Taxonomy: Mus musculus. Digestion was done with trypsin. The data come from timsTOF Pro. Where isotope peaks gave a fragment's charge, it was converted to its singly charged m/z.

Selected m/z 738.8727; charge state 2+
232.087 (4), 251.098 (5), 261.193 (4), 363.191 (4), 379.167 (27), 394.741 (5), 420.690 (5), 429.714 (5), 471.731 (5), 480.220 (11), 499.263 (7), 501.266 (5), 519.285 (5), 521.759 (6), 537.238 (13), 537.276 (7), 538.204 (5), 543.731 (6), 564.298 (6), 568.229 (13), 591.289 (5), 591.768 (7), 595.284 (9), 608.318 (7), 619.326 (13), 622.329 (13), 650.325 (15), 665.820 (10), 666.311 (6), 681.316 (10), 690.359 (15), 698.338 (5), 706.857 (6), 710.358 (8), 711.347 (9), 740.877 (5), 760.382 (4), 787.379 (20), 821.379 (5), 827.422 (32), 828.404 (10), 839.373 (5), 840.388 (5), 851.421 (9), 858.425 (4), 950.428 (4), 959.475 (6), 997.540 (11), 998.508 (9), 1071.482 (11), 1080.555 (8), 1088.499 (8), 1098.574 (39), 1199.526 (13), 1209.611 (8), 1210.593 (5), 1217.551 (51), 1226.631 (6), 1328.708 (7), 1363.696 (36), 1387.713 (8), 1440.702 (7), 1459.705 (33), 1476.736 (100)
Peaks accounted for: 619.326: y5, 690.359: y6, 827.422: y7, 997.540: y9, 499.263: y9++, 1098.574: y10, 1226.631: y11, 1363.696: y12, 379.167: b3, 480.220: b4, 537.238: b5, 650.325: b6, 787.379: b7, 858.425: b8, 429.714: b8++, 959.475: b9, 1088.499: b10, 1217.551: b11, 665.820: b12++, 1080.555: y10-H2O, 1209.611: y11-NH3, 471.731: b9-NH3++, 1071.482: b10-NH3, 1199.526: b11-H2O, 622.329: a6, 1476.736: parent
Sequence: [Acetyl]-AHQTGIHATEELK
Chance of being right: 99%
Modifications: acetylation on the N-terminus
Elemental formula: C63H101N19O22
Theoretical neutral mass: 1475.7369 Da
Mass error: -4.1 ppm
Bonds covered: 12 of 12
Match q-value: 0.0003
Protein's organism: Mus musculus